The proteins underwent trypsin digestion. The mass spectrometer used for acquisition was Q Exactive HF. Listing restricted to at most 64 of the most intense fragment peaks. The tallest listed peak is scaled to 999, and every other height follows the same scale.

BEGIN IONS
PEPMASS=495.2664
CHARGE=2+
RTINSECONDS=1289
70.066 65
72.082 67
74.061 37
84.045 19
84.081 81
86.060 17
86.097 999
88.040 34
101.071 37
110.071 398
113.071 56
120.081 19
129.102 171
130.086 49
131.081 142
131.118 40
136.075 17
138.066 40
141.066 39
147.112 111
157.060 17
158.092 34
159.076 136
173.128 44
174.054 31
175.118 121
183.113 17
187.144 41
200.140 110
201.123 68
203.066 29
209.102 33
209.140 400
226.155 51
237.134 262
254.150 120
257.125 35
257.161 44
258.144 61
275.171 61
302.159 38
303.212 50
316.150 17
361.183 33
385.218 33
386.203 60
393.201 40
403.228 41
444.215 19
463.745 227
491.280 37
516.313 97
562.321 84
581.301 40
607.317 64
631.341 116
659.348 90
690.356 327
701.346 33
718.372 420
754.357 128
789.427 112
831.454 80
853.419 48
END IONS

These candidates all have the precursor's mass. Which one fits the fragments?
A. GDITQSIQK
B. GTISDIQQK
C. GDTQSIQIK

(B)
For the b and y ions, the match counts are 2 for A, 8 for B and 1 for C.

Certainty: 99%
Annotation:
- 86.097: immonium L/I
- 718.372: y6
- 129.102: y1-H2O
- 131.081: a2
- 159.076: b2
- 254.150: b3-H2O
- 631.341: y5
- 147.112: y1
- 516.313: y4
- 84.081: immonium K-NH3
- 831.454: y7
- 201.123: int IS
- 258.144: y2-NH3
- 275.171: y2
- 386.203: y3-NH3
- 130.086: y1-NH3
- 173.128: int IS-CO
- 257.161: y2-H2O
- 403.228: y3
- 141.066: b2-H2O
- 101.071: immonium Q
- 74.061: immonium T
- 257.125: int QQ
- 88.040: immonium D
- 701.346: y6-NH3
- 385.218: y3-H2O
- 203.066: int SD
- 84.045: immonium Q-NH3
- 183.113: int IS-H2O
- 316.150: int ISD
Probably mixed in: HVM(+15.99)FVGER, 2+, precursor 495.75. Ions: y1 175.118, b2 237.134, y3 361.183, y5 607.317, y6 754.357, y7 853.419